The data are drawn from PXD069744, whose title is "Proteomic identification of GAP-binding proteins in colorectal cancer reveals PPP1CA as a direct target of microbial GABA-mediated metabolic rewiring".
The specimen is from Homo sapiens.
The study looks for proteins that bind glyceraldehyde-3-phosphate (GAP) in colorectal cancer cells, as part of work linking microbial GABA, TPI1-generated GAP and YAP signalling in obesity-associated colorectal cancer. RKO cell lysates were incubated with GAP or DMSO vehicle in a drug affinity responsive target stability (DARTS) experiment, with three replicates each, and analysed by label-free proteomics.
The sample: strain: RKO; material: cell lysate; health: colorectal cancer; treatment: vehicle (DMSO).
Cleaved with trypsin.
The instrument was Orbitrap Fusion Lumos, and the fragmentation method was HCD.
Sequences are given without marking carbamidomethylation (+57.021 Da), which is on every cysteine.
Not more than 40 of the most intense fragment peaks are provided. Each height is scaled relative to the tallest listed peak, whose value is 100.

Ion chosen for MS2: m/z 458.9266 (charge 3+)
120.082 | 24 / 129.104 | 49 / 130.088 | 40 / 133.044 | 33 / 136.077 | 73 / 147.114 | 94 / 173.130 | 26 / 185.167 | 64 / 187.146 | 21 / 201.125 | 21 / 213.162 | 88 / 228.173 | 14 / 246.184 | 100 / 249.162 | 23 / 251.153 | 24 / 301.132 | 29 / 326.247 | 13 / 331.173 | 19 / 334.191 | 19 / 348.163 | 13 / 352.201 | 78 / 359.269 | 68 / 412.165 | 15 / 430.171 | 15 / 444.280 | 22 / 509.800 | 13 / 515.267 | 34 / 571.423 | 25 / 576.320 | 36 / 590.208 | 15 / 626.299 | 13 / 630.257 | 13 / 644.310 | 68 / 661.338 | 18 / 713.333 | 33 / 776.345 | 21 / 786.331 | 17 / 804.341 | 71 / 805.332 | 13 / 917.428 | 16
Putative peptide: TLHYECIVLVK 0.99
PTMs: only the fixed ones | Formula: C63H103N15O17S | Monoisotopic mass: 1373.7377 Da | Precursor error: +14.7 ppm | Share of listed intensity explained: 78% | Bonds covered: 8 of 10 | Protein match: ADP-sugar pyrophosphatase (NUDT5, Q9UKK9) | Location: 71-81 | Protein's organism: Homo sapiens | Neutral mass: 1373.758 Da | Stretches of unproven order: T1-H3
Peak annotations:
147.11 y1
246.18 y2
359.27 y3
571.42 y5
352.20 b3
515.27 b4
644.31 b5
804.34 b6
917.43 b7
129.10 y1-H2O
130.09 y1-NH3
228.17 y2-H2O
334.19 b3-H2O
626.30 b5-H2O
786.33 b6-H2O
187.15 a2
776.35 a6
185.17 int IV-CO
213.16 int IV
251.15 int LH
301.13 int HY
326.25 int IVL
590.21 int HYEC
133.04 imm. C(cam)
136.08 imm. Y